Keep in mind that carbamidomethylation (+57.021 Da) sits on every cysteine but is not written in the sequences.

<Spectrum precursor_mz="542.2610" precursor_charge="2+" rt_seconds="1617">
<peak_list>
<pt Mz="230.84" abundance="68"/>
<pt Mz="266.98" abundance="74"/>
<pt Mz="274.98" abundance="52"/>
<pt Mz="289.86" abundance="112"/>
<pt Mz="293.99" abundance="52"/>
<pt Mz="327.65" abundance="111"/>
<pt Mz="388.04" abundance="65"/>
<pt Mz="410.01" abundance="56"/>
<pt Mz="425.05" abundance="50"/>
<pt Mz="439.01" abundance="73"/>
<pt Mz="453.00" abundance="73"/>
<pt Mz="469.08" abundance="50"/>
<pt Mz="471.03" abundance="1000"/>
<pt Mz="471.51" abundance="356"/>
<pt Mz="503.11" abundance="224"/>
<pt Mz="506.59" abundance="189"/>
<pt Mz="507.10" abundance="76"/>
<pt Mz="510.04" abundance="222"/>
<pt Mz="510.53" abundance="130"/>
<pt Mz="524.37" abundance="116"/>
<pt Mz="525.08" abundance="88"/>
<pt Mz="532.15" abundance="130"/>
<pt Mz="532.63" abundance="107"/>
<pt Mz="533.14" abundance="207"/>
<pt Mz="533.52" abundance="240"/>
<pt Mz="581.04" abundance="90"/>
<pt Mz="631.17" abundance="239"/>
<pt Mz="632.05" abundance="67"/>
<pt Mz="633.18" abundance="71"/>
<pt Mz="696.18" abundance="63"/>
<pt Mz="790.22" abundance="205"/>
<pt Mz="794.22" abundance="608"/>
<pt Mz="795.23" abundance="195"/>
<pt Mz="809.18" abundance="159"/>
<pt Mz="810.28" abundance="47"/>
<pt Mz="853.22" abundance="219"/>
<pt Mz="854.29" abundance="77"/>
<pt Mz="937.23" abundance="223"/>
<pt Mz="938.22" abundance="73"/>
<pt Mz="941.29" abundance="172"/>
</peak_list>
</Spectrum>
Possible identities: {"AAM[Oxidation]YQDIQK": "99%"}
Mods: oxidation on M3
Molecular formula: C46H74N12O16S
Theoretical neutral mass: 1082.5066 Da
Intensity explained: 61%
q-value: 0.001
Stretches of unproven order: none
Fragment ions: 274.98 y2; 289.86 b3; 388.04 y3; 425.05 a4; 453.00 b4; 471.03 y7(2+); 503.11 y4; 506.59 y8(2+); 533.14 precursor-18(2+); 581.04 b5; 631.17 y5; 632.05 y5 M+1; 696.18 b6; 794.22 y6; 795.23 y6 M+1; 809.18 b7; 810.28 b7 M+1; 937.23 b8; 938.22 b8 M+1; 941.29 y7

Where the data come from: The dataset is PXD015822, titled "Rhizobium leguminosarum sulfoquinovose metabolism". The sample analysed here came from Rhizobium cf. leguminosarum. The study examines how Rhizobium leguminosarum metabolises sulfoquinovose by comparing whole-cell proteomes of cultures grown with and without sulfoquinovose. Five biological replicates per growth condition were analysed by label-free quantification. The sample: material: whole cell lysate; treatment: sulfoquinovose. Enzyme: trypsin. Instrument: LTQ Orbitrap Elite; fragmentation: CID. Fragments were measured at unit resolution, so match them within 0.5 m/z.